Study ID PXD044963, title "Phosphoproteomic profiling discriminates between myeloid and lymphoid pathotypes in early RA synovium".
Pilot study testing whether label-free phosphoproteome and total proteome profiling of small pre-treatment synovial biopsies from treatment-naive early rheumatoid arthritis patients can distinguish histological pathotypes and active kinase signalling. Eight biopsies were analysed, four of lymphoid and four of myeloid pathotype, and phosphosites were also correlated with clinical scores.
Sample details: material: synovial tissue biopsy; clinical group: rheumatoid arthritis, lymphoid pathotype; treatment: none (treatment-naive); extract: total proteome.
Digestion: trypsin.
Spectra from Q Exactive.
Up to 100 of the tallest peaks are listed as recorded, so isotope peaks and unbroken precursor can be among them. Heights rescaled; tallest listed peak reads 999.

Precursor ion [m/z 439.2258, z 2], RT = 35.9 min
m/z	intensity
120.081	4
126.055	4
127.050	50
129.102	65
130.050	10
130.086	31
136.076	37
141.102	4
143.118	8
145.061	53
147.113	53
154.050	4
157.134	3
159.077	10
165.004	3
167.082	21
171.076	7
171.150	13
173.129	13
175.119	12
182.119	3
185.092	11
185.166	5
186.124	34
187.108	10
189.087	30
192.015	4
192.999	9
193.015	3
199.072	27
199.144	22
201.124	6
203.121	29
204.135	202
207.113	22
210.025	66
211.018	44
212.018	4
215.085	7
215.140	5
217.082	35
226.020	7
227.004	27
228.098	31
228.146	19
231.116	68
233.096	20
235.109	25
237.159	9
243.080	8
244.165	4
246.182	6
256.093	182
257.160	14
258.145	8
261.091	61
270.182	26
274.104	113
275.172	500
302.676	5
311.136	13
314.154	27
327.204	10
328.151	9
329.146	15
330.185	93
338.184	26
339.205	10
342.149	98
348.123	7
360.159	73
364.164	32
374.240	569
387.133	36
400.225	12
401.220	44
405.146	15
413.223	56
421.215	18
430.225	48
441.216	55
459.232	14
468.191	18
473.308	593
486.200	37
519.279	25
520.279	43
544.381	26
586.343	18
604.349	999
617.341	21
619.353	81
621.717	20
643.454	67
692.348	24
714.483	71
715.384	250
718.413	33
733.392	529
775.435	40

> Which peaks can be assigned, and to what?
147.113 = y1 | 204.135 = y2 | 275.172 = y3 | 374.240 = y4 | 473.308 = y5 | 237.159 = y5 2+ | 604.349 = y6 | 302.676 = y6 2+ | 733.392 = y7 | 145.061 = b2 | 274.104 = b3 | 405.146 = b4 | 129.102 = y1-H2O | 130.086 = y1-NH3 | 186.124 = y2-H2O | 187.108 = y2-NH3 | 257.160 = y3-H2O | 258.145 = y3-NH3 | 715.384 = y7-H2O | 127.050 = b2-H2O | 256.093 = b3-H2O | 387.133 = b4-H2O | 486.200 = b5-H2O | 430.225 = parent-H2O 2+ | 171.150 = int(VV-CO) | 189.087 = int(SE-CO) | 199.072 = int(SE-H2O) | 199.144 = int(VV) | 203.121 = int(MV-CO) | 217.082 = int(SE) | 231.116 = int(MV) | 233.096 = int(EM-CO) | 243.080 = int(EM-H2O) | 261.091 = int(EM) | 270.182 = int(VVA) | 327.204 = int(VVAG) | 330.185 = int(MVV) | 342.149 = int(EMV-H2O) | 348.123 = int(SEM) | 360.159 = int(EMV) | 401.220 = int(MVVA)

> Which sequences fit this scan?
GSEMVVAGK
Conf.: 0.99

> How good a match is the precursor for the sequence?
The expected m/z is 439.2260, making the error -0.5 ppm.